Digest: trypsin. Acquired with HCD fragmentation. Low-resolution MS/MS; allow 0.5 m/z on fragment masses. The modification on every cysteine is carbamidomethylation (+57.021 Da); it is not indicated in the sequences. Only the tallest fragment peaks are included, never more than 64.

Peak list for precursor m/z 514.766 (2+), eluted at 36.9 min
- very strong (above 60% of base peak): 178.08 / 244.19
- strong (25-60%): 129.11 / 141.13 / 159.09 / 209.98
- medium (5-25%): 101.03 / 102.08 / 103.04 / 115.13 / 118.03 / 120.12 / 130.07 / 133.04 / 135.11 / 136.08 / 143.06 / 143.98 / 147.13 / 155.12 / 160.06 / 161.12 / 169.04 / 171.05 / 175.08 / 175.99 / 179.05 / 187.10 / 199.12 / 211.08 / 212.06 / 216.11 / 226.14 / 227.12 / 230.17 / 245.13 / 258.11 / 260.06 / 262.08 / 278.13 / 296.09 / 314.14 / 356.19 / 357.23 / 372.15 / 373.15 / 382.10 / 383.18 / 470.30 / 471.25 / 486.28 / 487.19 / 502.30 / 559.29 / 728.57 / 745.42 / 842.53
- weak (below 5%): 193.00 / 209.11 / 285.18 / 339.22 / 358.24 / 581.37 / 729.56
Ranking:
* ADNEELLPK: confident
Elemental formula: C44H73N11O17
Cleavages seen: 6 of 8
Residues whose order the peaks leave open: A1-D2
Annotated peaks: 129.11 = y1-H2O; 147.13 = y1; 159.09 = a2; 169.04 = b2-H2O; 187.10 = b2; 226.14 = y2-H2O; 244.19 = y2; 339.22 = y3-H2O; 357.23 = y3; 470.30 = y4; 559.29 = b5; 581.37 = y5-H2O; 728.57 = y6; 842.53 = y7